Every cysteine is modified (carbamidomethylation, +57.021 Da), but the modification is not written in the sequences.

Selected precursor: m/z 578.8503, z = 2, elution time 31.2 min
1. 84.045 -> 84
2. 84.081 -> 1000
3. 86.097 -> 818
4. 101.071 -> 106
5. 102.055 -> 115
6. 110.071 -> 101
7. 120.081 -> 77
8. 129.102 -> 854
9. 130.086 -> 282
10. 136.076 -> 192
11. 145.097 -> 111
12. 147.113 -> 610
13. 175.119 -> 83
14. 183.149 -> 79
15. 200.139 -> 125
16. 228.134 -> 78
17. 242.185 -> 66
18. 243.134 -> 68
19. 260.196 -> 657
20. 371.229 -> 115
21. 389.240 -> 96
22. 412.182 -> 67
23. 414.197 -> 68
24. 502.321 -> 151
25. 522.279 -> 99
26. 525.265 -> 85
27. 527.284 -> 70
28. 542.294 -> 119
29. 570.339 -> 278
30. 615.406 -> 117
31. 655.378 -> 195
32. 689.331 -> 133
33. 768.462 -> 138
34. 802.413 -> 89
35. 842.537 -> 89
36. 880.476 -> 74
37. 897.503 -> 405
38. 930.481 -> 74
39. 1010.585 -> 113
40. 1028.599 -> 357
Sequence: KGENIILELK, probability 0.99
Modifications: none | Theoretical neutral mass: 1155.6863 Da | Mass error: -0.2 ppm | Backbone bonds with an ion: 7 of 9 | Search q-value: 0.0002 | Neutral mass: 1155.686 Da | Order not fixed by the main ion series: G2-E3, N4-I5
Peak annotations: 147.11 y1 | 260.20 y2 | 389.24 y3 | 502.32 y4 | 615.41 y5 | 842.54 y7 | 1028.60 y9 | 542.29 b5 | 655.38 b6 | 768.46 b7 | 897.50 b8 | 1010.59 b9 | 129.10 y1-H2O | 130.09 y1-NH3 | 242.19 y2-H2O | 371.23 y3-H2O | 412.18 b4-NH3 | 525.27 b5-NH3 | 880.48 b8-NH3 | 570.34 prec-NH3 2+ | 200.14 internal NI-CO | 228.13 internal NI | 243.13 internal LE | 414.20 internal GENI | 84.05 imm. E-H2O | 84.08 imm. K-NH3 | 86.10 imm. L/I | 102.06 imm. E

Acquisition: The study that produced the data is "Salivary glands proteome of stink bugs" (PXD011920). Experimental condition: material: salivary glands (mature females); extract: soluble protein, trypsin digest. The protease here was trypsin. Analysis was carried out on Q Exactive Plus.